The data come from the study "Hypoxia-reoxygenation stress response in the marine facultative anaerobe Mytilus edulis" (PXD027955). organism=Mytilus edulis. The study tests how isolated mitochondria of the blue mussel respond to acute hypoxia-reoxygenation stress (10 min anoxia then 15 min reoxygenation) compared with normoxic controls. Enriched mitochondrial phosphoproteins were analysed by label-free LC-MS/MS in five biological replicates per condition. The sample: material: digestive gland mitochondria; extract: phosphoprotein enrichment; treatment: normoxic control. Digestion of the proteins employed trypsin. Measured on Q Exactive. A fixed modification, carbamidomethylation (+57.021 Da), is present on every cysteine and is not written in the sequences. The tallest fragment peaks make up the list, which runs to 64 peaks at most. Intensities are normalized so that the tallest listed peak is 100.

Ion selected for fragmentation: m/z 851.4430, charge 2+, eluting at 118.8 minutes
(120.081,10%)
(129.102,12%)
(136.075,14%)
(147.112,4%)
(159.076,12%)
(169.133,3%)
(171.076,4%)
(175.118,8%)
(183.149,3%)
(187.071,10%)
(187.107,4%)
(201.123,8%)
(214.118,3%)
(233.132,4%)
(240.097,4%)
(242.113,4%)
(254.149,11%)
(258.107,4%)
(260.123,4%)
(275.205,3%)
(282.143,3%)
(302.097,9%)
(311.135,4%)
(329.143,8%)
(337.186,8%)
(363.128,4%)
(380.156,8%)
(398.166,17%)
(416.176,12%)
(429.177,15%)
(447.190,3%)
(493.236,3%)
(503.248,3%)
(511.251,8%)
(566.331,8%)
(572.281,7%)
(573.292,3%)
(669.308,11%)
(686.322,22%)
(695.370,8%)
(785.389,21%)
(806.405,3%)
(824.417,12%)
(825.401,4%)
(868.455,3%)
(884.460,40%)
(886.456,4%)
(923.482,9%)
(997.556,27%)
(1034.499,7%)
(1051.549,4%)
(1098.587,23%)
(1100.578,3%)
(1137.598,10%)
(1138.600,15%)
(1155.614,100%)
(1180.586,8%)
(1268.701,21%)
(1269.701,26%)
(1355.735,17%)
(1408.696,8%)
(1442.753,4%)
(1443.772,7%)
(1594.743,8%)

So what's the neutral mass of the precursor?
First m/z − 1.00728, then × 2: 1700.871 Da.

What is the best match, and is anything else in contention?
TGTSSIGTIVVNYFSR, secure, 99%

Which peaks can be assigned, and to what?
1155.614: y10+ | 884.460: y7+ | 997.556: y8+ | 1269.701: y11+ isotope | 1098.587: y9+ | 686.322: y5+ | 785.389: y6+ | 1268.701: y11+ | 1355.735: y12+ | 1138.600: y10-NH3+ | 136.075: immonium Y | 416.176: b5-H2O+ | 159.076: b2+ | 120.081: immonium F | 1137.598: y10-H2O+ | 175.118: y1+ | 201.123: int SI | 329.143: b4-H2O+ | 572.281: y4+ | 260.123: b3+ | 1442.753: y13+ | 242.113: b3-H2O+ | 311.135: int YF | 214.118: int VN
Further peaks fit a co-eluting peptide: EGIM(+15.99)IGEDVGEDLEQVEEYQKK (3+), giving 147.112: y1+ | 187.071: b2+ | 275.205: y2+ | 447.190: b4+ | 566.331: y4+ | 695.370: y5+ | 824.417: y6+ | 923.482: y7+ | 1180.586: y9+ | 1408.696: y11+